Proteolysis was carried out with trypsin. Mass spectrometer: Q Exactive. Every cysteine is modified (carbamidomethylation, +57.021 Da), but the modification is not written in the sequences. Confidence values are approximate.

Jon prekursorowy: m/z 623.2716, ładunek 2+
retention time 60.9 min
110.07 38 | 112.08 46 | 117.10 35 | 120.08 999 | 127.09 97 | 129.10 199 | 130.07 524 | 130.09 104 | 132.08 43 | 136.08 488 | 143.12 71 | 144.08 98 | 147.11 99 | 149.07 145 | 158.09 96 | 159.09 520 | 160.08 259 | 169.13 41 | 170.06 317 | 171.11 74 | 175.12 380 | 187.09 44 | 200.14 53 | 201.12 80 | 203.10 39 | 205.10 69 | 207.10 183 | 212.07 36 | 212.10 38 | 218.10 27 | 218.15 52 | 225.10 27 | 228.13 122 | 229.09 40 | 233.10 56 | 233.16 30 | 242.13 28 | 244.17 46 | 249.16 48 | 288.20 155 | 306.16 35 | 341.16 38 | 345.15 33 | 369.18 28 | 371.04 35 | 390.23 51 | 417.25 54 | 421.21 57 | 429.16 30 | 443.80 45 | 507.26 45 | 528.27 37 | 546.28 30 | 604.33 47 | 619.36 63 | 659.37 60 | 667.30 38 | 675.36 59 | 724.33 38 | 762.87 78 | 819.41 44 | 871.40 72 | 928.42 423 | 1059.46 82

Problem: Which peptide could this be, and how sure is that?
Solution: WMGFGTFEDR - secure, 99%

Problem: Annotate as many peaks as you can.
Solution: 120.08 = imm F | 158.09 = y1-NH3 | 159.09 = imm W | 175.12 = y1 | 667.30 = y5 | 724.33 = y6 | 871.40 = y7 | 928.42 = y8 | 1059.46 = y9